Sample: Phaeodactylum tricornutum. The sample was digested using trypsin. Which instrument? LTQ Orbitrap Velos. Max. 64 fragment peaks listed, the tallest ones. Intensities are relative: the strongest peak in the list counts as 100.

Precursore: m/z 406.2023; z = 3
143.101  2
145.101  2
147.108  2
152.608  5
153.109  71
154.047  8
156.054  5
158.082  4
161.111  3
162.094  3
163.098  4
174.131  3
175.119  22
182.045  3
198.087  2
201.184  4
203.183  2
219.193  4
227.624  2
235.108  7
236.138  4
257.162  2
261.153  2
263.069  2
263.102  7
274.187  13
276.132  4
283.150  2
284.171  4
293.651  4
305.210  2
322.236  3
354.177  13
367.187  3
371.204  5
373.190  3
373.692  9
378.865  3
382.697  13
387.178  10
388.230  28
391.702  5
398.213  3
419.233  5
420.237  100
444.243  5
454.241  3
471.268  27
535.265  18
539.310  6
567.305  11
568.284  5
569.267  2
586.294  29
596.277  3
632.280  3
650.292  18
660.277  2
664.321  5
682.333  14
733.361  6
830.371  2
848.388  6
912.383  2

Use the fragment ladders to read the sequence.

Since the precursor at m/z 406.2023 has charge 3+, its neutral mass is 1215.585 Da.

Reading from the C-terminal end, the y series starts at water plus a proton (19.018):
y1 175.119: +156.101 = R
y2 274.187: +99.068 = V
y3 388.230: +114.043 = N
y4 535.265: +147.035 = M(+15.99)
y5 650.292: +115.027 = D
From the final y ion to the whole peptide (MH+): 566.30 = a gap (could be D + F, or M + M, after taking off the terminal +304.21, in either order)

b series read N-terminus first; origin at a proton (1.007):
b1 420.237: +419.230 = D with the terminal +304.21
b2 567.305: +147.068 = F
b3 682.333: +115.028 = D

This spectrum was matched to (itraq8)-DFDM(ox)NVR, which has a computed mass of 1215.586 Da.

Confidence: 99%
Labelled peaks: 175.119 is y1 | 235.108 is internal-FD-CO | 257.162 is y2-NH3 | 263.069 is internal-DM(ox) | 263.102 is internal-FD | 274.187 is y2 | 305.210 is whole tag | 371.204 is y3-NH3 | 388.230 is y3 | 420.237 is b1 | 471.268 is y4-CH4SO | 535.265 is y4 | 539.310 is a2 | 567.305 is b2 | 586.294 is y5-CH4SO | 632.280 is y5-H2O | 650.292 is y5 | 664.321 is b3-H2O | 682.333 is b3 | 733.361 is y6-CH4SO